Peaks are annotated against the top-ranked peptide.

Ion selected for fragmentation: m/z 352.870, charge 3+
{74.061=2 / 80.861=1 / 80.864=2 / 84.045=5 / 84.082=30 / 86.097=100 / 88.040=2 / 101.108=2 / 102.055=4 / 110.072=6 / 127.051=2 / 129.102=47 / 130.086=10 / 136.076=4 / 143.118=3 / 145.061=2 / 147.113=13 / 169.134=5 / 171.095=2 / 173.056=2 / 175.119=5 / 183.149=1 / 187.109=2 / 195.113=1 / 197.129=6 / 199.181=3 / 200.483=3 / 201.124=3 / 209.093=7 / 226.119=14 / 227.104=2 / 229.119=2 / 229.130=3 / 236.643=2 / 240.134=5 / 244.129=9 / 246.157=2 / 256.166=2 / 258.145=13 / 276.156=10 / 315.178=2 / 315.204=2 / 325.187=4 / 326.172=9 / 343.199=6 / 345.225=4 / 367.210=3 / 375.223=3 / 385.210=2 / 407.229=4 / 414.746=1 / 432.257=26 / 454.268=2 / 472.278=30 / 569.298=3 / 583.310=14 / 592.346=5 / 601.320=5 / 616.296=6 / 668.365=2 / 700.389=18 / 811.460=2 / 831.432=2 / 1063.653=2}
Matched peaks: 147.11 [y1], 74.06 [y1(2+)], 276.16 [y2], 375.22 [y3], 472.28 [y4], 236.64 [y4(2+)], 601.32 [y5], 700.39 [y6], 414.75 [y7(2+)], 315.18 [y8(3+)], 229.12 [b2], 129.10 [y1-18], 130.09 [y1-17], 258.15 [y2-18], 454.27 [y4-18], 583.31 [y5-18], 811.46 [y7-17], 201.12 [a2], 169.13 [internal PV-28], 197.13 [internal PV], 209.09 [internal EP-18], 227.10 [internal EP], 244.13 [internal DK], 326.17 [internal VEP], 343.20 [internal DKV], 84.05 [E-18 immonium], 84.08 [K-17 immonium], 86.10 [L/I immonium], 88.04 [D immonium], 101.11 [K immonium], 102.06 [E immonium]
Peptide call: IDKVEPVEK
Conf.: secure, 99%
Other contenders: nothing close
Formula: C47H81N11O16
Matched intensity: 74%
Bond coverage: 8 of 8
Measured neutral mass: 1055.588 Da
Order taken from the database: none

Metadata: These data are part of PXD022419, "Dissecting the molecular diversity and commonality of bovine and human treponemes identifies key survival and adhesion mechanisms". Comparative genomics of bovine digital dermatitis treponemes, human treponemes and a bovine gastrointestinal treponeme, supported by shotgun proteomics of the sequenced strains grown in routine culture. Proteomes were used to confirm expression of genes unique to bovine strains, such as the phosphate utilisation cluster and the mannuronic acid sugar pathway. Sample conditions: organism: Treponema phagedenis; material: cell pellet. The proteins underwent trypsin digestion. Mass spectrometer used: Q Exactive.